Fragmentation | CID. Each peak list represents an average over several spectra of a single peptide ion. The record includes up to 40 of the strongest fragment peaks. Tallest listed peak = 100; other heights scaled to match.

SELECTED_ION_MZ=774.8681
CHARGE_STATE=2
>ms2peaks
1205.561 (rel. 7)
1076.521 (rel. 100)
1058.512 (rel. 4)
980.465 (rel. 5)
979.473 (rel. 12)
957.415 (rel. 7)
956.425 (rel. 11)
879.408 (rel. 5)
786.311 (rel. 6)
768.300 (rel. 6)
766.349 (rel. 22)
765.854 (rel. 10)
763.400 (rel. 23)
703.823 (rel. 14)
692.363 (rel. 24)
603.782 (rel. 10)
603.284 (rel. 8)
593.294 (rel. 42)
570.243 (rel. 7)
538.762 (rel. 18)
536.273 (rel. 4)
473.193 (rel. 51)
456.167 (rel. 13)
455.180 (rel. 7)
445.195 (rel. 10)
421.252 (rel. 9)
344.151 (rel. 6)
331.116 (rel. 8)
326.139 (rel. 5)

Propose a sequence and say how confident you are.
  AASNEPSEAVGDVFR [confident]

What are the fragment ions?
y10 (1076.52); b5 (473.19); y5 (593.29); y6 (692.36); y7 (763.40); precursor-NH3++ (766.35); y10++ (538.76); y13++ (703.82); b5-NH3 (456.17); y9 (979.47); b10 (956.43); y11++ M+1 (603.78); a5 (445.20); precursor-H2O++ (765.85); y3 (421.25); SNE internal (331.12); y11++ (603.28); y11 (1205.56); b10 M+1 (957.42); b5-H2O (455.18); b6 (570.24); b4 (344.15); b8 (786.31); b8-H2O (768.30); y9 M+1 (980.47); b4-H2O (326.14); y4 (536.27); y10-H2O (1058.51)

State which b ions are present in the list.
b4, b5, b6, b8 and b10.